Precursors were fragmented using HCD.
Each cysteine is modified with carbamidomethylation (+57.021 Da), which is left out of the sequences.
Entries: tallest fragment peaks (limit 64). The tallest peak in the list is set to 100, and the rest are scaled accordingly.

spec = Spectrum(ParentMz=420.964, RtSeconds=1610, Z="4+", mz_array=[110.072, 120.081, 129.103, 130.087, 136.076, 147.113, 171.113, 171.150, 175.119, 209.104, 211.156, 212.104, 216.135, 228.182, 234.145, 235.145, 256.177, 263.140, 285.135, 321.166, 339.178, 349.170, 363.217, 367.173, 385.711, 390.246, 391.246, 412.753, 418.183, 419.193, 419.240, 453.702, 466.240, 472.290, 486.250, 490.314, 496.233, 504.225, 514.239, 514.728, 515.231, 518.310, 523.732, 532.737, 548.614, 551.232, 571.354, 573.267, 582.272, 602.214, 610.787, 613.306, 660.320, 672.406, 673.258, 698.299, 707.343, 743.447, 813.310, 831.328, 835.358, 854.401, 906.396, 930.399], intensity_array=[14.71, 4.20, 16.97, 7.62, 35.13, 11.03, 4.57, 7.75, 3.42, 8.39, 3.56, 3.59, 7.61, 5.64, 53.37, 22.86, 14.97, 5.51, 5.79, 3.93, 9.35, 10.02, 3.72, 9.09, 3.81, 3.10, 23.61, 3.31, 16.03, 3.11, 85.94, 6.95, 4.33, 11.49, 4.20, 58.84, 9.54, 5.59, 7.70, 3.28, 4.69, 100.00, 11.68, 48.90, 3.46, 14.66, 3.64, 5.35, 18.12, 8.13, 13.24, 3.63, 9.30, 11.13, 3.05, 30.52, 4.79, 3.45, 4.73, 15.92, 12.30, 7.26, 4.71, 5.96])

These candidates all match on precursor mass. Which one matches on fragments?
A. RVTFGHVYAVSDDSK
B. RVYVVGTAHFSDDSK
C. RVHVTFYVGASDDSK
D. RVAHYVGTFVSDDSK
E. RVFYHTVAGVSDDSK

Result: B, RVYVVGTAHFSDDSK. Count of matched b and y ions: 5 for A, 15 for B, 5 for C, 5 for D and 5 for E.

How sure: 99%
What each peak is: imm. H = 110.07; imm. F = 120.08; y1-H2O = 129.10; y1-NH3 = 130.09; imm. Y = 136.08; y1 = 147.11; int. AH = 209.10; y2-H2O = 216.14; a2 = 228.18; y2 = 234.15; int. VY-CO = 235.15; b2 = 256.18; int. VY = 263.14; int. HF = 285.14; y3 = 349.17; int. GTAH = 367.17; a3 = 391.25; y7^2+ = 418.18; b3 = 419.24; y8^2+ = 453.70; a4 = 490.31; y9^2+ = 504.23; b4 = 518.31; y10-H2O^2+ = 523.73; y10^2+ = 532.74; y5 = 551.23; y11-H2O^2+ = 573.27; y11^2+ = 582.27; y6 = 698.30; y7 = 835.36; y8 = 906.40